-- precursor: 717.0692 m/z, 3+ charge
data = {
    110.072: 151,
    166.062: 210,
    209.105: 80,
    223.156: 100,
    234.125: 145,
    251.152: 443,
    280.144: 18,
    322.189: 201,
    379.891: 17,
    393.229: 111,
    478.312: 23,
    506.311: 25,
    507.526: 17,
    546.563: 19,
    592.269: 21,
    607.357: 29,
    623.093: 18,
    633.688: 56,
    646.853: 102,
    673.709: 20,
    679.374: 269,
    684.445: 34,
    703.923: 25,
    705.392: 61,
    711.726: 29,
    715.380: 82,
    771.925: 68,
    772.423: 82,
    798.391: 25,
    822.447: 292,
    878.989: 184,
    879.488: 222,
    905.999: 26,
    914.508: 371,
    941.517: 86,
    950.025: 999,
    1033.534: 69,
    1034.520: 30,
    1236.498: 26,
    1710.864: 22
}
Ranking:
#1 IHAAITLHPNKRPAYQYR [probable, 90%]
Error: +7.1 ppm
Source protein: Chondroitin sulfate synthase 3 (CHSY3, Q70JA7)
Precursor neutral mass: 2148.186 Da
Residues the ladder does not order: P9-R18
Annotation: 646.853 y10 2+; 715.380 y11 2+ +H; 771.925 y12 2+ +L; 822.447 y13 2+ +T; 878.989 y14 2+ +I; 914.508 y15 2+ +A; 950.025 y16 2+ +A; 633.688 y16 3+; 679.374 y17 3+ +H; 251.152 b2 +IH; 322.189 b3 +A; 393.229 b4 +A; 506.311 b5 +I; 607.357 b6 +T; 905.999 y15-NH3 2+; 941.517 y16-NH3 2+; 223.156 a2; 209.105 int HA; 280.144 int HAA; 110.072 imm(H); 772.423 y12 2+ isotope; 879.488 y14 2+ isotope

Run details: The biological material was derived from Homo sapiens. The digestion used trypsin. Fragmentation | HCD.